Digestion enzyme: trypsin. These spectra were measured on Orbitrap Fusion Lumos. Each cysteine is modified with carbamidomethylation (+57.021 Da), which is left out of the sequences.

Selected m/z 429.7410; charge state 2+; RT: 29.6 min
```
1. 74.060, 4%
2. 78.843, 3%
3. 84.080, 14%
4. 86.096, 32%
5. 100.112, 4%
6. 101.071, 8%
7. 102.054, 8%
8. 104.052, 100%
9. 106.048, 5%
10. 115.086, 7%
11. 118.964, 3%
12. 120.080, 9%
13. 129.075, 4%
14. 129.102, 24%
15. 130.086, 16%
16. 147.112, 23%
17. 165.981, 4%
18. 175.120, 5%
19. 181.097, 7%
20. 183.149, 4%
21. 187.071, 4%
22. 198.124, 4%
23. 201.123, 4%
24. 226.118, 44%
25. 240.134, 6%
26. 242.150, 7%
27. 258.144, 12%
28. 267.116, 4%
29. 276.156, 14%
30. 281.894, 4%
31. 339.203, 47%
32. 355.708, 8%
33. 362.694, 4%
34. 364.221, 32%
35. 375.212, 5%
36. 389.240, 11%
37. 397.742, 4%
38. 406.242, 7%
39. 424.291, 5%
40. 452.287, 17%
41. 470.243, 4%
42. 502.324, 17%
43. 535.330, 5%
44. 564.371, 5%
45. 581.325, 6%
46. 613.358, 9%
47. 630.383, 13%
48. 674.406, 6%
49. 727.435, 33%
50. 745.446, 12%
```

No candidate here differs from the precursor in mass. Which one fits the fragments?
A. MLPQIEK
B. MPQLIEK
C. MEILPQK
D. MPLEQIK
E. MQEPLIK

B, which is MPQLIEK.

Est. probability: 0.99
What each peak is: K-NH3 immonium (84.080) | L/I immonium (86.096) | Q immonium (101.071) | E immonium (102.054) | M immonium (104.052) | y_1-H2O (129.102) | y_1-NH3 (130.086) | y_1 (147.112) | internal-PQ-CO (198.124) | internal-PQ (226.118) | internal-QL (242.150) | y_2-H2O (258.144) | y_2 (276.156) | internal-PQL (339.203) | y_6-NH3++ (355.708) | y_6++ (364.221) | y_3 (389.240) | internal-PQLI (452.287) | b_4 (470.243) | y_4 (502.324) | internal-PQLIE (581.325) | y_5-NH3 (613.358) | y_5 (630.383) | y_6 (727.435)